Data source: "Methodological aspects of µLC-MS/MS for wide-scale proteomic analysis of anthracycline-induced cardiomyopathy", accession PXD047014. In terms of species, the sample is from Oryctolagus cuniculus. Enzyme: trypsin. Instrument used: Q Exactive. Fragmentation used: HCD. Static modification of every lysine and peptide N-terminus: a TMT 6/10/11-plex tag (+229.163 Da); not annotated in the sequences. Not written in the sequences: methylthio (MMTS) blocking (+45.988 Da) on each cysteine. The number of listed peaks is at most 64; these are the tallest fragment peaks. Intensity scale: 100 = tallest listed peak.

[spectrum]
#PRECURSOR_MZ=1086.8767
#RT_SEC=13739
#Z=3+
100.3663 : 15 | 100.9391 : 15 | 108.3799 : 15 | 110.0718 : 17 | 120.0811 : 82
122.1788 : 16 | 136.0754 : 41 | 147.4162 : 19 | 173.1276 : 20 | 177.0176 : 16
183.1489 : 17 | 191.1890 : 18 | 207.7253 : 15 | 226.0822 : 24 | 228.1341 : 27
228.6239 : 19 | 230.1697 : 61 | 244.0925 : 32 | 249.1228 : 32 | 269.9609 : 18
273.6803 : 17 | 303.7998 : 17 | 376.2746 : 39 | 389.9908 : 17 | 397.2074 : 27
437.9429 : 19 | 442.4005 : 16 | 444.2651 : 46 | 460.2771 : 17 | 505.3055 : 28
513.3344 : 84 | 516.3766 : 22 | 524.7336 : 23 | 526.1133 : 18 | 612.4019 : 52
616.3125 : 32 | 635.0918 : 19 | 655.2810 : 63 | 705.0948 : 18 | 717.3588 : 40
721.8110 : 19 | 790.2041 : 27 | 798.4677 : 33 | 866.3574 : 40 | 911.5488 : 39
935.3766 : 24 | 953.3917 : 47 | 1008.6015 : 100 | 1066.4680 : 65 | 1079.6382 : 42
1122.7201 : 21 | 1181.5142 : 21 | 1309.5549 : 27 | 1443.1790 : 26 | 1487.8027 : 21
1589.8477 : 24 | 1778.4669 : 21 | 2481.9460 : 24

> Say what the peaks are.
376.2746 -> y1; 513.3344 -> y2; 612.4019 -> y3; 798.4677 -> y5; 911.5488 -> y6; 1008.6015 -> y7; 1079.6382 -> y8; 1487.8027 -> y12; 444.2651 -> b2; 616.3125 -> b4; 717.3588 -> b5; 866.3574 -> b6; 953.3917 -> b7; 1066.4680 -> b8; 1309.5549 -> b10; 935.3766 -> b7-H2O; 226.0822 -> internal NE-H2O; 228.1341 -> internal LN; 244.0925 -> internal NE; 249.1228 -> internal FT; 397.2074 -> internal PIGE; 110.0718 -> imm. H; 120.0811 -> imm. F; 136.0754 -> imm. Y; 230.1697 -> tag ion

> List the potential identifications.
1. VDGDTCSLNEFTITGSTYAPIGEVHK	0.99

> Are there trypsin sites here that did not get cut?
None.

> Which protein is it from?
Sarcoplasmic/endoplasmic reticulum calcium ATPase 2 (ATP2A2, P20647), residues 372 to 397; number of other genes with the same peptide: 1.

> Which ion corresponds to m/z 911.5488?
m/z 911.5488 is identified as y6, representing the last 6 residues (IGEVHK), charge 1+.